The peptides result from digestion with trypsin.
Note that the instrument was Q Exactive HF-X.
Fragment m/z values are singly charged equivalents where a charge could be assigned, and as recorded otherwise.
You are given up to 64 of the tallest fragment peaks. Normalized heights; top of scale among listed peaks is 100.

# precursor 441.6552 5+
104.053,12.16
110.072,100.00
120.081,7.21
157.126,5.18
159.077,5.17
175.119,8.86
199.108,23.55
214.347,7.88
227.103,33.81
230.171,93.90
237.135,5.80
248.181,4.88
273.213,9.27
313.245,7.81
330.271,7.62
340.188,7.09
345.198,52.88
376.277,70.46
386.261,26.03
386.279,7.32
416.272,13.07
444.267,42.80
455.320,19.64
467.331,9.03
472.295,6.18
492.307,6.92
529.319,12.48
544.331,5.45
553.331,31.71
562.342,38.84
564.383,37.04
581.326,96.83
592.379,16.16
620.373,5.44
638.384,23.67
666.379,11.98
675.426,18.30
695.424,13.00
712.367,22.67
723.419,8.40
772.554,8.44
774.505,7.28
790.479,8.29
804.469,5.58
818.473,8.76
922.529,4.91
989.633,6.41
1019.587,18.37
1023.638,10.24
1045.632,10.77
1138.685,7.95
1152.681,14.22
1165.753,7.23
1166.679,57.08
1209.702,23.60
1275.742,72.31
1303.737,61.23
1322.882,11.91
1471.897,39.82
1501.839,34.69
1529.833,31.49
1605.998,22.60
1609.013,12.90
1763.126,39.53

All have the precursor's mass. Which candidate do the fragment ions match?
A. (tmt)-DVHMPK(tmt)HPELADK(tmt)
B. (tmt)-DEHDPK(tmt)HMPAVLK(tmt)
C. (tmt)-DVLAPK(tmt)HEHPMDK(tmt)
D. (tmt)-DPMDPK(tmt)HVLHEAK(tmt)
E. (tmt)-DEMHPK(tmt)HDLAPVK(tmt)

A, that is, (tmt)-DVHMPK(tmt)HPELADK(tmt).

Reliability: confident
Ion assignments: 376.28 -> y1 +K(tmt), 562.34 -> y3 +AD, 675.43 -> y4 +L, 804.47 -> y5 +E, 345.20 -> b1 +(tmt)-D, 444.27 -> b2 +V, 581.33 -> b3 +H, 712.37 -> b4 +M, 1166.68 -> b6 +PK(tmt), 1303.74 -> b7 +H, 1529.83 -> b9 +PE, 544.33 -> y3-H2O, 416.27 -> a2, 553.33 -> a3, 1138.69 -> a6, 1275.74 -> a7, 1501.84 -> a9, 199.11 -> internal PE-CO, 227.10 -> internal PE, 237.14 -> internal VH, 340.19 -> internal PEL, 455.32 -> internal PK(tmt), 592.38 -> internal PK(tmt)H, 723.42 -> internal HMPK(tmt), 818.47 -> internal PK(tmt)HPE, 104.05 -> M immonium, 110.07 -> H immonium, 230.17 -> intact tag